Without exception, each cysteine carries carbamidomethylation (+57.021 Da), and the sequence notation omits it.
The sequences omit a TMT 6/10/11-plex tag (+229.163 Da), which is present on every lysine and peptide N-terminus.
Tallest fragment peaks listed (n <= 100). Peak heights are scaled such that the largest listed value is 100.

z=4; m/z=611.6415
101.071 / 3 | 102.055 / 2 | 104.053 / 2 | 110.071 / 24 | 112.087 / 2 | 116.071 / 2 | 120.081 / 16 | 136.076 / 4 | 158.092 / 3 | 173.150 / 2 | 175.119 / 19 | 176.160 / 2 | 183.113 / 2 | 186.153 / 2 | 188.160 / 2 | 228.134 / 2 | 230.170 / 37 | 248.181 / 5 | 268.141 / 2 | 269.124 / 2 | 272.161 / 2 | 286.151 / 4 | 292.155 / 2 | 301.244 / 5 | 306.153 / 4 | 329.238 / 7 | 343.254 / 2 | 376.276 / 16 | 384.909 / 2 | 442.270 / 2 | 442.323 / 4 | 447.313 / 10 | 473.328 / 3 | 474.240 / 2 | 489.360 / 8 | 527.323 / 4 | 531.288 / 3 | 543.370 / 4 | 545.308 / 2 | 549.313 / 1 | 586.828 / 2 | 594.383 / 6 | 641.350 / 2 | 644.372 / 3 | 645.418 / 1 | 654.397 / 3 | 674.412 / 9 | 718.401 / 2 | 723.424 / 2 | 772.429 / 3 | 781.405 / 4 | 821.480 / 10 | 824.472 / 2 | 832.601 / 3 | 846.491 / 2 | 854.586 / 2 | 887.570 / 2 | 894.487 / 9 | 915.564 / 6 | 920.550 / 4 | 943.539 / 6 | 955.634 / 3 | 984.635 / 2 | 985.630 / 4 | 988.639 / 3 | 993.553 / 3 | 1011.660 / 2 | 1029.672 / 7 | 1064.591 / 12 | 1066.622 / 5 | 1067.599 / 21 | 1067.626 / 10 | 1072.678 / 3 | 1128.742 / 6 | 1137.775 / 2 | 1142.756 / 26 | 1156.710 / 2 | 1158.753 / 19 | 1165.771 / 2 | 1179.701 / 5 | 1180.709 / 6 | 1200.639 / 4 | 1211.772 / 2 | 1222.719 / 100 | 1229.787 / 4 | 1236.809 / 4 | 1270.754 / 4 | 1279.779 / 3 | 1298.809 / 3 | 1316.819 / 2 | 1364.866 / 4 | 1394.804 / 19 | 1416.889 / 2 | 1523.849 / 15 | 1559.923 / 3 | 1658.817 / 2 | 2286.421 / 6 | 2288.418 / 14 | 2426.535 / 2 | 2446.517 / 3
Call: QKAEIQNLLDKVK, high, 90%
Modifications: only the fixed ones
Mass error: +1.0 ppm
Explained intensity: 12%
Backbone bonds with an ion: 5 of 12
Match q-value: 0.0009
Species: Homo sapiens
Neutral mass: 2442.537 Da
Residues whose order the peaks leave open: Q1-E4, I5-Q6, L8-D10, K11-V12
Peaks accounted for: 376.276 y1; 832.601 y3; 915.564 b4; 1156.710 b6; 1270.754 b7; 887.570 a4; 101.071 immonium Q; 102.055 immonium E; 230.170 cleaved tag

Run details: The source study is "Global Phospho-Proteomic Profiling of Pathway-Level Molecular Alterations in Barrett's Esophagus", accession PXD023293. Derived from Homo sapiens. Sample conditions: material: esophageal biopsy; multiplexed: Barrett's esophagus, paired adjacent normal and non-Barrett's control biopsies. Protease for the digest: trypsin. Tandem mass spectra were obtained on Q Exactive HF-X. Multiply charged fragments may be listed at their singly charged m/z, since the data were charge-deconvoluted.